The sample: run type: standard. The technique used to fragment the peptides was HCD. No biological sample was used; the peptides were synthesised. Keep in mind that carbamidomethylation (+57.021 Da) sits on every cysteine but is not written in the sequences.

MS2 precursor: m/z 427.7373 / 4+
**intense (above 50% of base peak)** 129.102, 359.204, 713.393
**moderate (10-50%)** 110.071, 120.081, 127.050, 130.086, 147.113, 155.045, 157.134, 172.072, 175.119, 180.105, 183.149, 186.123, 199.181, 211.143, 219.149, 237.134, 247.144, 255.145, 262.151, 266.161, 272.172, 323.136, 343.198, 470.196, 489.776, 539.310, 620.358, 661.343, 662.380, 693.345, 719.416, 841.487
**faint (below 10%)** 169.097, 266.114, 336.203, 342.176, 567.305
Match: GNNVFVVHKPSAVPSR
Probability correct: 0.99
Mods: none
Theoretical neutral mass: 1706.9216 Da
Precursor error: -0.9 ppm
Explained intensity: 56%
Bonds covered: 9 of 15
Order not fixed by the main ion series: G1-N2, N3-V4, F5-V6, P10-V13
Ion assignments: immonium H = 110.071, immonium F = 120.081, b2-NH3 = 155.045, b2 = 172.072, y1 = 175.119, y3²⁺ = 180.105, internal-VF-CO = 219.149, internal-VH = 237.134, internal-VF = 247.144, y2 = 262.151, internal-HK = 266.161, internal-VVH = 336.203, y3-NH3 = 342.176, y3 = 359.204, y9²⁺ = 489.776, y10²⁺ = 539.310, y12²⁺ = 662.380, y7 = 713.393, y8 = 841.487